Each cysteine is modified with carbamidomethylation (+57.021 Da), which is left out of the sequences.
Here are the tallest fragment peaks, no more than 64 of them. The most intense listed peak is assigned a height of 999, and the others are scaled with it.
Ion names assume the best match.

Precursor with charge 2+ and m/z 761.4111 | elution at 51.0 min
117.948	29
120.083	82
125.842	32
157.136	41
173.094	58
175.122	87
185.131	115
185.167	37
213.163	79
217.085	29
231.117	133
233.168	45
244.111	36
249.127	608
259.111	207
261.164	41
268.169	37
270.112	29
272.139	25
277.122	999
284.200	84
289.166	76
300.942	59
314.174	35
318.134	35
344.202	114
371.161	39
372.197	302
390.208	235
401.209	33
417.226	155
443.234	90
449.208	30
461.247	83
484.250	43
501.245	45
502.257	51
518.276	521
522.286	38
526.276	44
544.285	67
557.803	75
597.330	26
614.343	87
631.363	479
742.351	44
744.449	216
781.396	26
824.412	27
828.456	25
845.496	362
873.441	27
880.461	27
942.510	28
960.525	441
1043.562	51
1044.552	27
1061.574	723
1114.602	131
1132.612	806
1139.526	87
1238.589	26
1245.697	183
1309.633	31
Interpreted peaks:
ion	m/z
imm(F)	120.083
IA-CO internal	157.136
AT internal	173.094
y(1)	175.122
IA internal	185.131
TD internal	217.085
FI-CO internal	233.168
a(2)	249.127
b(2)-H2O	259.111
FI internal	261.164
y(2)-NH3	272.139
b(2)	277.122
y(2)	289.166
TDT internal	318.134
b(3)-H2O	372.197
b(3)	390.208
IATD internal	401.209
y(3)	417.226
b(4)-H2O	443.234
b(4)	461.247
y(4)-NH3	501.245
y(4)	518.276
y(9)-H2O²⁺	522.286
b(5)-H2O	544.285
y(10)-H2O²⁺	557.803
y(11)-H2O²⁺	614.343
y(5)	631.363
y(6)	744.449
y(7)	845.496
b(8)-H2O	873.441
y(8)-H2O	942.510
y(8)	960.525
y(9)-H2O	1043.562
y(9)-NH3	1044.552
y(9)	1061.574
y(10)-H2O	1114.602
y(10)	1132.612
y(11)	1245.697
Possible sequences:
#1 EFIATDTLLTQNR | very high
Formula: C66H108N18O23 | Mass error: +15.9 ppm | Cleavages seen: 11 of 12 | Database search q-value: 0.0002 | Neutral mass: 1520.808 Da | Order not fixed by the main ion series: E1-F2

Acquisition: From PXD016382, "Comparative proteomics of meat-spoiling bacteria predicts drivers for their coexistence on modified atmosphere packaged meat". Experimental condition: material: bacterial cells; medium: meat simulation medium; time: exponential growth phase. Proteins were proteolysed with trypsin. The spectra come from Q Exactive HF-X, and fragmentation was by HCD.